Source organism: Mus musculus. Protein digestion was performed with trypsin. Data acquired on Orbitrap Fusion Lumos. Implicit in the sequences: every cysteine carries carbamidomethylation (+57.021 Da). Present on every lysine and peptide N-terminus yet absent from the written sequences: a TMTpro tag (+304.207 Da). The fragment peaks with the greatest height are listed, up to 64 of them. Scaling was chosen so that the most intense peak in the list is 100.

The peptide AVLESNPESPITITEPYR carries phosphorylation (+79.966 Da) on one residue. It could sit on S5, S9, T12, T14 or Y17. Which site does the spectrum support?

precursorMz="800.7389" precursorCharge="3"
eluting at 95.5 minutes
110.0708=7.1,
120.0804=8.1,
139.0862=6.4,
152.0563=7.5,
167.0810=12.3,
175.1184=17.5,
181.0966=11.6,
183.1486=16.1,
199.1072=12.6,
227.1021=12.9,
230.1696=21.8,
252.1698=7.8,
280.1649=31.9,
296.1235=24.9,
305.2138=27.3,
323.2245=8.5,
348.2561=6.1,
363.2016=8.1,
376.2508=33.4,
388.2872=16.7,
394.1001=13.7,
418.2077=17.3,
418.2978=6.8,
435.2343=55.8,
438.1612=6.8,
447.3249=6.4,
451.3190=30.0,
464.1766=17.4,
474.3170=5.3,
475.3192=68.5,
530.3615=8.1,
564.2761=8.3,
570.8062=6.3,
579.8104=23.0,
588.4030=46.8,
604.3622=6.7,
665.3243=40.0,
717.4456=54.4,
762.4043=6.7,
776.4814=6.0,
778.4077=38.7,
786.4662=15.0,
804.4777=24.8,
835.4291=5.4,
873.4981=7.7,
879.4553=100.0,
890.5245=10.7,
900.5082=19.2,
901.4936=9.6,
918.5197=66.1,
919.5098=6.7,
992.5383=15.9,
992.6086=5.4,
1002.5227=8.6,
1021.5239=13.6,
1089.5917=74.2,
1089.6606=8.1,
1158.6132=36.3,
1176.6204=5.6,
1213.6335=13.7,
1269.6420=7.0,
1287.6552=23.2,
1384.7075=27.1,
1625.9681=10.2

The peptide is AVLESNPES(ph)PITITEPYR, with the modification on S9. Ion(s) y7 at 879.4553, y8 at 992.5383 and y9 at 1089.5917: match for S9, no match for T12. Looking at b5 at 804.4777 and b6 at 918.5197, the match is with S9, not with S5. The fragment evidence, y5 at 665.3243, y7 at 879.4553 and y9 at 1089.5917, agrees with S9 but not with T14.

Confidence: high, 99%
Assigned peaks: [(175.1184, "y1"), (199.1072, "PE-CO internal"), (227.1021, "PE internal"), (305.2138, "tag ion"), (348.2561, "a1"), (376.2508, "b1"), (394.1001, "PES(ph) internal"), (418.2077, "y3-NH3"), (435.2343, "y3"), (447.3249, "a2"), (475.3192, "b2"), (564.2761, "y4"), (579.8104, "y10-H3PO4 2+"), (588.4030, "b3"), (665.3243, "y5"), (717.4456, "b4"), (776.4814, "a5"), (778.4077, "y6"), (786.4662, "b5-H2O"), (804.4777, "b5"), (879.4553, "y7"), (890.5245, "a6"), (900.5082, "b6-H2O"), (901.4936, "b6-NH3"), (918.5197, "b6"), (992.5383, "y8"), (1089.5917, "y9"), (1158.6132, "y10-H3PO4"), (1213.6335, "b9-H3PO4"), (1287.6552, "y11-H3PO4"), (1384.7075, "y12-H3PO4")]